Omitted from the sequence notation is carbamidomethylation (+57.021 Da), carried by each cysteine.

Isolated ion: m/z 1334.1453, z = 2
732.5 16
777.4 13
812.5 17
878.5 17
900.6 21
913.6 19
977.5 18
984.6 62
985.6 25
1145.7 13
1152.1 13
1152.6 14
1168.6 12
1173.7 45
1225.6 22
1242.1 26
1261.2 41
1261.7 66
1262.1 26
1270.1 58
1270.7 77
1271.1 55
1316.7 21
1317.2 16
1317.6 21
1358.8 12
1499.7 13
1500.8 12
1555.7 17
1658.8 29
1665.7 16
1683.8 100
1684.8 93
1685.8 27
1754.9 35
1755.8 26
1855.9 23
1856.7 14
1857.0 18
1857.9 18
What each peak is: y12 (1499.7) | y14 +PS (1683.8) | y15 +A (1754.9) | y16 +T (1855.9) | y22++ (1270.1) | b7 (812.5) | b8 +T (913.6) | b9 +A (984.6) | b11 +PS (1168.6) | b20++ (1152.1) | b21++ +F (1225.6) | b22++ or y22-H2O++ (1261.2) | b9 isotope (985.6) | y12 isotope (1500.8) | y14 isotope (1684.8) | y15 isotope (1755.8)
Possible sequences:
1. KGHYLNVTAPSPEEMYERAEFAK: fairly confident
PTMs: none
Matched intensity: 48%
Cleavages seen: 7 of 22
From protein: Ribulose bisphosphate carboxylase large chain (cbbL, A0A1E7YS71)
Residues: 228-250
Species: Acidithiobacillus caldus

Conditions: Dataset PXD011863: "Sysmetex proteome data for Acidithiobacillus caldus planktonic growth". The biological material was derived from Acidithiobacillus caldus. Recorded for this sample: material: planktonic cells. Protease for the digest: trypsin. Data were collected on LTQ Orbitrap Elite. MS2 resolution: low (0.5 m/z tolerance).